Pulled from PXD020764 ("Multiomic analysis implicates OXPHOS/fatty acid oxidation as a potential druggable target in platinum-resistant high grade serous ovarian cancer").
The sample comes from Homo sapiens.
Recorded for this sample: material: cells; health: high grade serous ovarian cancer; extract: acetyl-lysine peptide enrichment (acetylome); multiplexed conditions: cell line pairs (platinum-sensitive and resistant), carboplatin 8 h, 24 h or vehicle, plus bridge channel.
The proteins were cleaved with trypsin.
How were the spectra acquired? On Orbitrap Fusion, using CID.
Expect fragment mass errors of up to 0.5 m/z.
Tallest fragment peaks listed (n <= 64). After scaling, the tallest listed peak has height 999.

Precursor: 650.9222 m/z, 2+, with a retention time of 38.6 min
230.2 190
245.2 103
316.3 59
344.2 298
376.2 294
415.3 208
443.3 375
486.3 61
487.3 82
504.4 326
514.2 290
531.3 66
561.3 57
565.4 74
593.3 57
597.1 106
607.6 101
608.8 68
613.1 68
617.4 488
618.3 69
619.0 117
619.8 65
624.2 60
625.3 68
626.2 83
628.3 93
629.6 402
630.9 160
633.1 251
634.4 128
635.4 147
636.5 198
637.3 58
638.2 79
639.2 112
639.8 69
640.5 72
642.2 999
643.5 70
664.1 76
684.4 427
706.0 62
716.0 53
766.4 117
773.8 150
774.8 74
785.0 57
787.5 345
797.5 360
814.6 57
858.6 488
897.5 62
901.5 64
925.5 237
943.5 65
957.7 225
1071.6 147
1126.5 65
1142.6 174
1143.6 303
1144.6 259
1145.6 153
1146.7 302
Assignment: (tmt)-NVAK(ac)LQK(tmt) (99%)
Mods: a TMT 6/10/11-plex tag on the N-terminus, acetylation on K4 and a TMT 6/10/11-plex tag on K7
Elemental formula: C53[13C]8H107N13[15N]2O15
Monoisotopic mass: 1299.8280 Da
Precursor mass error: +1.4 ppm
Explained intensity: 51%
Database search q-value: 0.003
Order not fixed by the main ion series: none
Assignments:
a1: 316.3
b1: 344.2
y1: 376.2
a2: 415.3
b2: 443.3
y2-NH3: 487.3
y2: 504.4
b3: 514.2
y3: 617.4
y3 M+1: 618.3
precursor-H2O++: 642.2
b4: 684.4
y4: 787.5
b5: 797.5
y5: 858.6
a6: 897.5
b6: 925.5
y6: 957.7